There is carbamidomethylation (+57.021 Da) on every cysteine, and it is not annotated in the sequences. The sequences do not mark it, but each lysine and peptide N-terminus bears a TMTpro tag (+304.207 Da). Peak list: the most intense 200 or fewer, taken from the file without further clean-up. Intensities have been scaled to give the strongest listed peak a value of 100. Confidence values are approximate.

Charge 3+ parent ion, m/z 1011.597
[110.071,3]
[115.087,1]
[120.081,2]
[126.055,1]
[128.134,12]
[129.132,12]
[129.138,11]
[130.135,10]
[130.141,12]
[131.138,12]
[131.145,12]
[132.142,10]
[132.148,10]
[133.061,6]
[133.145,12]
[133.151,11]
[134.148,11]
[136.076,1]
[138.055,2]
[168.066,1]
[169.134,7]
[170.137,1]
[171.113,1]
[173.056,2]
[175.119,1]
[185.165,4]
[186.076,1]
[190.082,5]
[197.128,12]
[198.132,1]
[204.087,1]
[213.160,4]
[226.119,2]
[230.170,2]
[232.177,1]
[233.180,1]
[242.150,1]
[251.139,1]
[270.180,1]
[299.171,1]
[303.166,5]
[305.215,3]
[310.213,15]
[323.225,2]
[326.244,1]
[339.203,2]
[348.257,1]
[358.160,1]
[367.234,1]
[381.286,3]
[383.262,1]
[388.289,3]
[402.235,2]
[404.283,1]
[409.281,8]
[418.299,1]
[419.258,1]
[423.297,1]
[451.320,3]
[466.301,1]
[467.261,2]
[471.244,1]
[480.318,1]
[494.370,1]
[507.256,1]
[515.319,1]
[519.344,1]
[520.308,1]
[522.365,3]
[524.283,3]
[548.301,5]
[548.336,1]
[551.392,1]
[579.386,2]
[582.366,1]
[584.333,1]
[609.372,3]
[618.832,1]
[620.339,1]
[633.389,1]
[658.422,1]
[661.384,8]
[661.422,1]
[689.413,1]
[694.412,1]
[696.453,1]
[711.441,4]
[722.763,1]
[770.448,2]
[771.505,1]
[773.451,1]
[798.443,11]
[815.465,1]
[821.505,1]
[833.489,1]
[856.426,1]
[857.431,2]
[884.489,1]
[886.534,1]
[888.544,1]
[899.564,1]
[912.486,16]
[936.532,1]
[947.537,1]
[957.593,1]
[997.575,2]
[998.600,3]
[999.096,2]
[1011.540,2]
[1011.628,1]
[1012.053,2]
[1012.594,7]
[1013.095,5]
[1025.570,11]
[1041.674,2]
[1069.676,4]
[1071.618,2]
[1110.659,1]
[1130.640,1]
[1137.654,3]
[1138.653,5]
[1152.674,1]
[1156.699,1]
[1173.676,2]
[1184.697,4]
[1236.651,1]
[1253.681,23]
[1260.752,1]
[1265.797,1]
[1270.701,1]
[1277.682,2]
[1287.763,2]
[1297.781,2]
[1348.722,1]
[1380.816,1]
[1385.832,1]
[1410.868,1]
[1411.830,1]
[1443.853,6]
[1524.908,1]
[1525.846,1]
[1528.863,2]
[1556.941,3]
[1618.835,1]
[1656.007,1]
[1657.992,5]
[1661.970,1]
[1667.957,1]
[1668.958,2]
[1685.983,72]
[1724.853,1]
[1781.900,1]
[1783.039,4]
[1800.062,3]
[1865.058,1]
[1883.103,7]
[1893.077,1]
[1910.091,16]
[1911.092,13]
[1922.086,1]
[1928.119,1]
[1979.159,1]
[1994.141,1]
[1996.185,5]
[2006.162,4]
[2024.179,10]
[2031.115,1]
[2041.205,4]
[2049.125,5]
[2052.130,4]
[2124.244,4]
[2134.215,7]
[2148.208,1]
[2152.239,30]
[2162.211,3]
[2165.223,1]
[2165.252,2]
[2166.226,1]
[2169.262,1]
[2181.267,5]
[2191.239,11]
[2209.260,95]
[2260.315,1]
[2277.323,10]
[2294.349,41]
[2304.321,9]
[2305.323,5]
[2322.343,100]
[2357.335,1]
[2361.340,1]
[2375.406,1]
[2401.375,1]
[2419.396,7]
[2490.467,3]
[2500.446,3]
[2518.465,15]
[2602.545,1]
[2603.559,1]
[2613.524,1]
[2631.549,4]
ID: NELHNLLDKPQLQGIPVLVLGN
Conf.: 99%
Runners-up: none
Mods: only the fixed ones
Formula: C125[13C]14H232N32[15N]4O38
Share of listed intensity explained: 79%
Neutral mass: 3031.769 Da
Residues the ladder does not order: Q11-L12, G21-N22
Assignments: 190.082: y2; 303.166: y3; 402.235: y4; 515.319: y5; 711.441: y7; 419.258: b1; 548.301: b2; 661.384: b3; 798.443: b4; 912.486: b5; 1025.570: b6; 1138.653: b7; 1253.681: b8; 1685.983: b9; 1783.039: b10; 2024.179: b12; 2152.239: b13; 2209.260: b14; 2322.343: b15; 2419.396: b16; 2518.465: b17; 2631.549: b18; 173.056: y2-NH3; 694.412: y7-NH3; 1236.651: b8-NH3; 618.832: b8-NH3++; 1668.958: b9-NH3; 1893.077: b11-H2O; 947.537: b11-NH3++; 2006.162: b12-H2O; 2134.215: b13-H2O; 2191.239: b14-H2O; 2304.321: b15-H2O; 1152.674: b15-H2O++; 2401.375: b16-H2O; 2500.446: b17-H2O; 2613.524: b18-H2O; 520.308: a2; 633.389: a3; 770.448: a4; 884.489: a5; 997.575: a6; 1110.659: a7; 1657.992: a9; 1996.185: a12; 2124.244: a13; 2181.267: a14; 2294.349: a15; 2490.467: a17; 2603.559: a18; 169.134: int. PV-CO; 171.113: int. GI; 185.165: int. VL-CO; 197.128: int. PV; 213.160: int. VL; 226.119: int. PQ; 242.150: int. QL; 270.180: int. VLG; 299.171: int. LQG; 310.213: int. IPV; 326.244: int. LVL; 339.203: int. PQL; 367.234: int. GIPV; 383.262: int. LVLG; 409.281: int. PVLV; 423.297: int. IPVL; 467.261: int. PQLQ; 522.365: int. PVLVL; 524.283: int. PQLQG; 548.336: int. DK; 579.386: int. PVLVLG; 658.422: int. KPQ; 661.422: int. LDK; 771.505: int. KPQL; 773.451: int. DKPQ; 110.071: immonium H; 305.215: intact tag; 128.134: reporter; 129.132: reporter; 129.138: reporter; 130.135: reporter; 130.141: reporter; 131.138: reporter; 131.145: reporter; 132.142: reporter; 132.148: reporter; 133.145: reporter; 133.151: reporter; 134.148: reporter; 170.137: int. PV-CO M+1; 198.132: int. PV M+1; 2305.323: b15-H2O M+1

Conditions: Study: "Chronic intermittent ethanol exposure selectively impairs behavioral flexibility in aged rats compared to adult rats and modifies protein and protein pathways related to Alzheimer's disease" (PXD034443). Organism(s): Rattus norvegicus. Digestion was done with trypsin. The instrument in this experiment was Q Exactive HF.